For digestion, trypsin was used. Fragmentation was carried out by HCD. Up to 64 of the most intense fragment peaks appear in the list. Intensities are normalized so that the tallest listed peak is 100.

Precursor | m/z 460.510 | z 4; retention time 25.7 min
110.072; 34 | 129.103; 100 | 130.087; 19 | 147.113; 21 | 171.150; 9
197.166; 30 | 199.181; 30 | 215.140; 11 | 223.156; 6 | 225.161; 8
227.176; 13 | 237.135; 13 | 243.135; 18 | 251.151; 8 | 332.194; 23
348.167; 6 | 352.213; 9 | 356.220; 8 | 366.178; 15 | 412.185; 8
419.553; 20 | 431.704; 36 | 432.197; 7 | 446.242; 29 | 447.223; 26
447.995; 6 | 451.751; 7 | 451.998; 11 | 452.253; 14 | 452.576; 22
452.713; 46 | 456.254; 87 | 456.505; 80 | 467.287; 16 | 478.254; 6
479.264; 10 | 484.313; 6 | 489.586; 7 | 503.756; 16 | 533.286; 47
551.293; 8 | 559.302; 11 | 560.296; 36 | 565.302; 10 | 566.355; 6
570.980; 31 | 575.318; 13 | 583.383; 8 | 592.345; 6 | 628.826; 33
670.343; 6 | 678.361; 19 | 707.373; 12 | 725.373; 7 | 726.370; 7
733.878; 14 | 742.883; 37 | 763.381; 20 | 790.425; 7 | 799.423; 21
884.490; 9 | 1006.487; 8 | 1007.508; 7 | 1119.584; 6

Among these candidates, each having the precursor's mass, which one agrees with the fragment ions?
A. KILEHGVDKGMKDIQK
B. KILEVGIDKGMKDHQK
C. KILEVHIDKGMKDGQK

Final answer: C, KILEVHIDKGMKDGQK.

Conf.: 0.99
Marked peaks: 147.113 is y1+, 332.194 is y3+, 447.223 is y4+, 575.318 is y5+, 763.381 is y7+, 446.242 is y8++, 503.756 is y9++, 1119.584 is y10+, 560.296 is y10++, 628.826 is y11++, 419.553 is y11+++, 678.361 is y12++, 452.576 is y12+++, 742.883 is y13++, 799.423 is y14++, 533.286 is y14+++, 570.980 is y15+++, 484.313 is b4+, 583.383 is b5+, 129.103 is y1-H2O+, 130.087 is y1-NH3+, 551.293 is y10-H2O++, 733.878 is y13-H2O++, 790.425 is y14-H2O++, 225.161 is b2-NH3+, 467.287 is b4-NH3+, 566.355 is b5-NH3+, 352.213 is b6-NH3++, 456.254 is precursor-NH3++++, 199.181 is int IL-CO, 215.140 is int LE-CO, 223.156 is int HI-CO, 227.176 is int IL, 237.135 is int VH, 243.135 is int LE, 251.151 is int HI, 348.167 is int EVH-H2O, 356.220 is int ILE, 366.178 is int EVH, 479.264 is int LEVH, 110.072 is imm H, 456.505 is precursor-NH3++++ iso1